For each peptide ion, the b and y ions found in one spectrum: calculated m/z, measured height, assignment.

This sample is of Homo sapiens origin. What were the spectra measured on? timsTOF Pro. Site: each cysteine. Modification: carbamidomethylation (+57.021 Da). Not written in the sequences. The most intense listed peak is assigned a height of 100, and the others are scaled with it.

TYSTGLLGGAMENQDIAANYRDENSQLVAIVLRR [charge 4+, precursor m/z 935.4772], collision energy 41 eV
352.150; 84 = b3 | 510.219; 62 = b5 | 623.304; 71 = b6 |
699.415; 100 = y12^2 | 736.388; 69 = b7 | 793.409; 59 = b8 |
850.430; 66 = b9 | 921.468; 71 = b10 | 1052.508; 21 = b11 |
1101.111; 44 = y19^2

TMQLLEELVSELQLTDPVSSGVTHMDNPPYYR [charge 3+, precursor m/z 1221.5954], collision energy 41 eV
405.201; 61 = y6^2 | 474.238; 82 = b4 | 587.322; 86 = b5 |
598.298; 92 = y4 | 695.351; 39 = y5 | 716.365; 25 = b6 |
725.333; 100 = y12^2 | 768.849; 32 = y13^2 | 958.491; 28 = b8 |
967.939; 100 = y17^2 | 1018.463; 100 = y18^2 | 1057.560; 32 = b9 |
1139.034; 81 = y20^2 | 1427.696; 13 = b26^2

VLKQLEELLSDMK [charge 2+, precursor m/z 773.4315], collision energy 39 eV
278.153; 64 = y2 | 393.180; 75 = y3 | 469.313; 57 = b4 |
480.212; 100 = y4 | 582.397; 56 = b5 | 593.296; 59 = y5 |
840.483; 61 = b7 | 964.466; 38 = y8 | 1077.550; 68 = y9 |
1205.608; 74 = y10 | 1333.703; 82 = y11

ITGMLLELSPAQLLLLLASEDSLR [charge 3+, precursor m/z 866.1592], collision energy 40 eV
403.201; 49 = b4 | 490.262; 51 = y4 | 516.285; 38 = b5 |
619.305; 28 = y5 | 629.369; 20 = b6 | 706.337; 45 = y6 |
758.412; 39 = b7 | 777.374; 100 = y7 | 863.491; 32 = y16^2 |
890.458; 64 = y8 | 958.528; 21 = b9 | 1003.542; 29 = y9 |
1116.626; 44 = y10 | 1367.760; 34 = b13

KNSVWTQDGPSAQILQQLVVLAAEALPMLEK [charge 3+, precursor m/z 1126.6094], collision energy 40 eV
429.246; 57 = b4 | 617.333; 100 = y5 | 716.373; 33 = b6 |
801.454; 30 = y7 | 930.496; 16 = y8 | 1047.553; 41 = b19^2 |
1185.655; 40 = y11 | 1224.666; 7 = b23^2 | 1284.723; 66 = y12 |
1381.248; 54 = b26^2

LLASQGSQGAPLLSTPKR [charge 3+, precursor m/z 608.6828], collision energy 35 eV
298.213; 58 = b3 | 303.214; 44 = y2 | 400.267; 49 = y3 |
456.287; 49 = y8^2 | 491.806; 51 = y9^2 | 501.314; 23 = y4 |
513.303; 36 = b5 | 570.325; 41 = b6 | 588.346; 69 = y5 |
656.373; 100 = y13^2 | 701.430; 53 = y6 | 720.402; 46 = y14^2 |
763.918; 31 = y15^2 | 785.415; 41 = b8 | 799.436; 41 = y16^2 |
814.515; 58 = y7 | 825.465; 22 = b17^2 | 842.437; 50 = b9 |
911.567; 62 = y8 | 913.474; 34 = b10 | 982.604; 38 = y9 |
1010.527; 39 = b11 | 1039.626; 32 = y10 | 1167.684; 14 = y11 |
1311.738; 31 = y13

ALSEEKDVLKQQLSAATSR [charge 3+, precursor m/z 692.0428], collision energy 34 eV
262.151; 83 = y2 | 505.273; 84 = y5 | 545.304; 84 = y10^2 |
592.305; 74 = y6 | 621.340; 10 = b11^2 | 651.380; 50 = y12^2 |
658.341; 80 = b6 | 705.389; 58 = y7 | 773.368; 72 = b7 |
833.448; 48 = y8 | 872.436; 82 = b8 | 901.984; 59 = y16^2 |
945.500; 100 = y17^2 | 961.506; 52 = y9 | 985.520; 23 = b9 |
1113.615; 18 = b10 | 1202.685; 21 = y11

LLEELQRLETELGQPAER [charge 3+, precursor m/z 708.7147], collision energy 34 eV
356.218; 32 = b3 | 375.199; 37 = y3 | 441.756; 64 = b7^2 |
472.251; 87 = y4 | 600.310; 36 = y5 | 657.331; 38 = y6 |
677.864; 61 = b11^2 | 763.900; 55 = y13^2 | 770.416; 38 = y7 |
820.442; 48 = y14^2 | 882.504; 34 = b7 | 884.963; 68 = y15^2 |
949.484; 100 = y16^2 | 1000.506; 39 = y9 | 1006.026; 72 = y17^2 |
1242.632; 32 = y11